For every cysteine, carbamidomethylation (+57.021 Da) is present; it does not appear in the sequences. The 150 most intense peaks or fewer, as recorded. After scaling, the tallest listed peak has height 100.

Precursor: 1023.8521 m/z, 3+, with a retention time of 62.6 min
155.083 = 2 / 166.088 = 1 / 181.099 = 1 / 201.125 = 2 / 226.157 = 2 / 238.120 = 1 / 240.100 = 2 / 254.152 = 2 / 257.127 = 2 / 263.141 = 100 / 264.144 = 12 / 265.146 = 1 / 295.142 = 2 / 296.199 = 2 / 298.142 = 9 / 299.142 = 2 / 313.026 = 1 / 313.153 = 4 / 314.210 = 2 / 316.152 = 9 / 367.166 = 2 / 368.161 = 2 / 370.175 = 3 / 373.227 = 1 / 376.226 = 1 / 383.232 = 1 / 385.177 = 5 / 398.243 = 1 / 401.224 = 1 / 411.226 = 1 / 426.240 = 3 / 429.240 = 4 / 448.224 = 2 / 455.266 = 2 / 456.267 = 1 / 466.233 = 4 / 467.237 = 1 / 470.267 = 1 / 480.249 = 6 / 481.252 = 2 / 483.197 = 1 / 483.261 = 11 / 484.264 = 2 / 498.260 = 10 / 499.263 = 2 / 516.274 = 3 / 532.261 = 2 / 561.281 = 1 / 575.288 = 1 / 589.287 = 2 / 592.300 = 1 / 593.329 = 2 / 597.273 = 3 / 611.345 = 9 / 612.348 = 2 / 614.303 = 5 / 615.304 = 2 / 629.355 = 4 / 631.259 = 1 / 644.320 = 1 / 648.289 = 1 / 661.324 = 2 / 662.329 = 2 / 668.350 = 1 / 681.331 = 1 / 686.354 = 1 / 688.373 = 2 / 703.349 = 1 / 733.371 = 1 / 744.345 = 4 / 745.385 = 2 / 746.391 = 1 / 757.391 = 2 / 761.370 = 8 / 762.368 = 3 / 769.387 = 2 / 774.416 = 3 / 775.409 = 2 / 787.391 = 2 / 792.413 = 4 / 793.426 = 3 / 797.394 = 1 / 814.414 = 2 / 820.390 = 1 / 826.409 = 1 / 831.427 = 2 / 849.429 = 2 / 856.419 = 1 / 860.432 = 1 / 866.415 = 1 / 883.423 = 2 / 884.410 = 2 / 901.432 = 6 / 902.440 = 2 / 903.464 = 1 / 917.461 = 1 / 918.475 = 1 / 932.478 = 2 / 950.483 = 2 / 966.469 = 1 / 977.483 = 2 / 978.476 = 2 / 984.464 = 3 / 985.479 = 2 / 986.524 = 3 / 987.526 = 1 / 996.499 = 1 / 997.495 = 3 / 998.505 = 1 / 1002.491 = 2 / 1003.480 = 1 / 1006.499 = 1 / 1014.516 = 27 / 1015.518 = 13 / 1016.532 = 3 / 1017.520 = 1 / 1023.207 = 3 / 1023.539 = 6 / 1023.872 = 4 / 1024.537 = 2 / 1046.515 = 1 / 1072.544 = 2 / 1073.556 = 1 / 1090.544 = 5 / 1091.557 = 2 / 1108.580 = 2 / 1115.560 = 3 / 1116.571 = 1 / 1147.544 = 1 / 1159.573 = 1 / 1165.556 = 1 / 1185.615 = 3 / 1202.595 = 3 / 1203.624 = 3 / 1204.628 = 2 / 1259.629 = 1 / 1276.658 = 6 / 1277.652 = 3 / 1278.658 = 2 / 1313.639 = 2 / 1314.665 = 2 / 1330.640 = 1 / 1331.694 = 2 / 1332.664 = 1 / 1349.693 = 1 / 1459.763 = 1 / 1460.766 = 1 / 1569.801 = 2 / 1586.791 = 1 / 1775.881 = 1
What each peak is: 263.141 -> y2; 264.144 -> y2 isotope; 498.260 -> b5-H2O; 316.152 -> b3; 611.345 -> b6-H2O; 298.142 -> b3-H2O; 1276.658 -> y12; 1090.544 -> b11-H2O; 429.240 -> b4; 313.153 -> internal PTN; 629.355 -> b6; 792.413 -> b7; 516.274 -> b5; 1277.652 -> y12 isotope; 426.240 -> internal PTNI; 1203.624 -> b12-H2O; 370.175 -> internal GPTN; 774.416 -> b7-H2O; 612.348 -> b6-H2O isotope; 745.385 -> y7; 155.083 -> internal PG; 831.427 -> b8-H2O; 589.287 -> internal PGVFMG; 950.483 -> b9; 254.152 -> internal PGV; 201.125 -> internal SI; 932.478 -> b9-H2O; 257.127 -> internal QQ; 1331.694 -> b13-H2O; 1091.557 -> b11-H2O isotope; 1204.628 -> b12-H2O isotope; 499.263 -> b5-H2O isotope; 1278.658 -> y12 2nd isotope; 296.199 -> internal SIL-H2O; 688.373 -> y6; 314.210 -> internal SIL; 849.429 -> b8; 295.142 -> internal PTN-H2O; 532.261 -> internal PGVFM; 1108.580 -> b11; 376.226 -> y3; 1459.763 -> b14-H2O; 411.226 -> b4-H2O; 1349.693 -> b13; 401.224 -> internal PGVF; 1332.664 -> b13-NH3; 265.146 -> y2 2nd isotope; 746.391 -> y7 isotope; 1460.766 -> b14-H2O isotope; 1775.881 -> b17-H2O; 166.088 -> y1; 1259.629 -> y12-NH3
Best hit: DSILSLYGTGTIQQQSTPGVFMGPTNIPF, probability 90%
Calculated mass: 3068.5165 Da
Share of listed intensity explained: 52%
Taxon: Homo sapiens
Measured neutral mass: 3068.534 Da
Order taken from the database: D1-I3, G10-T11, I12-Q13, Q14-T17, P18-M22, P24-N26

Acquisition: In terms of species, the sample is from Homo sapiens. Fragmentation method: HCD.